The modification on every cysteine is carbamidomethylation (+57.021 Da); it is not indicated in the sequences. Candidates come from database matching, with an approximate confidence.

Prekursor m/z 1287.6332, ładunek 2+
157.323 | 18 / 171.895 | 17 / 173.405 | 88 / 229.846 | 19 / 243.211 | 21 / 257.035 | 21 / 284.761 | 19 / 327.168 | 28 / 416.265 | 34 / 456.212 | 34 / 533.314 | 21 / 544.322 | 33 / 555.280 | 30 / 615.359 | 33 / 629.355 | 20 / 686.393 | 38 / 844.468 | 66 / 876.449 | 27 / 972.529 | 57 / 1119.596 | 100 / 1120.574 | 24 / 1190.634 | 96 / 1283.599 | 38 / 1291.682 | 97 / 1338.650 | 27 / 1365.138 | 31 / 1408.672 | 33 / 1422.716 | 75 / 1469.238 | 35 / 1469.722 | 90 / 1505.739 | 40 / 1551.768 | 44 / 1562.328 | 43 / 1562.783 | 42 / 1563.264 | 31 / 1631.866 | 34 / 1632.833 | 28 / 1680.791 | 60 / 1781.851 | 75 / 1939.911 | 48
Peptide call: YISGITSATEEMTAFQSAAAQAGIR
Match probability: 99%
Lower-ranked matches: none close
Formula: C110H176N30O39S; Precursor error: +3.4 ppm; Share of listed intensity explained: 54%; Neutral mass: 2573.252 Da
Peak assignments: y4 (416.265); y5 (544.322); y6 (615.359); y7 (686.393); y9 (844.468); y10 (972.529); y11 (1119.596); y12 (1190.634); y13 (1291.682); y14 (1422.716); y15 (1551.768); y16 (1680.791); y17 (1781.851); y19 (1939.911); b12 (1283.599); b9-H2O (876.449)

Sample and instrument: The sample material stems from Ferrimicrobium acidiphilum DSM 19497. Sample conditions: strain: DSM 19497; material: cells. Proteins were proteolysed with trypsin. Spectra were acquired by HCD fragmentation; the instrument was Orbitrap Fusion.